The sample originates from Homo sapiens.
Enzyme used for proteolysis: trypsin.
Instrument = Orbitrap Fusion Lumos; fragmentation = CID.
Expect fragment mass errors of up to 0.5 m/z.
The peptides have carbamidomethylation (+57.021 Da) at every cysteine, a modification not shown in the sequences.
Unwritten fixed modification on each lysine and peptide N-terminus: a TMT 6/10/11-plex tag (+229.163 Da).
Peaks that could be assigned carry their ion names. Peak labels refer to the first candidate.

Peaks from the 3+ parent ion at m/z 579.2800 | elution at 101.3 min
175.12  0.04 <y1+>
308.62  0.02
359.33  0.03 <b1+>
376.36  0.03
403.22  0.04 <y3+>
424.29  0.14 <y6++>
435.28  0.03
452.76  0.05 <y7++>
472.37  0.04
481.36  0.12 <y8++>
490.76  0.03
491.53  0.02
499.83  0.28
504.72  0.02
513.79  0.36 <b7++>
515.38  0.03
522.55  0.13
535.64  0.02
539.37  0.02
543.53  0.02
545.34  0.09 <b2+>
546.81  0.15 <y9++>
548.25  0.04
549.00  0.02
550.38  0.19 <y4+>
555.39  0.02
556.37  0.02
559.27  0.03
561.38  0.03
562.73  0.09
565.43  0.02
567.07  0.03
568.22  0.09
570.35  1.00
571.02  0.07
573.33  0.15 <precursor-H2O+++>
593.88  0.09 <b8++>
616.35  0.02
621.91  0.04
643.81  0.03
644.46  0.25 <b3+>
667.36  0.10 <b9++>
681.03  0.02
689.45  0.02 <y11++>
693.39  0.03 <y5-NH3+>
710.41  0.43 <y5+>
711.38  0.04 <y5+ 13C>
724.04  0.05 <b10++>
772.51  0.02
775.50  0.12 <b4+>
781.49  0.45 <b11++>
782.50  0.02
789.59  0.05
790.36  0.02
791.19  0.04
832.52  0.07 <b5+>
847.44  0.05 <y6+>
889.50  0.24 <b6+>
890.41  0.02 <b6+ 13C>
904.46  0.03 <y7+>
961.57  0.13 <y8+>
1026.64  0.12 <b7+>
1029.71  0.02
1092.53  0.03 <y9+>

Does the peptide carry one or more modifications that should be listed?
No, none to report.

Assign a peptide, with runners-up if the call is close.
EWVMGGHCFLDR
Confidence: near certain

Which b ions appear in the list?
b1, b2, b3, b4, b5, b6, b7, b8, b9, b10 and b11.

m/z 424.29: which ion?
m/z 424.29 represents y6++, namely the last 6 residues (HCFLDR), charge 2+.

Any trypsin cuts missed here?
Missed sites: 0.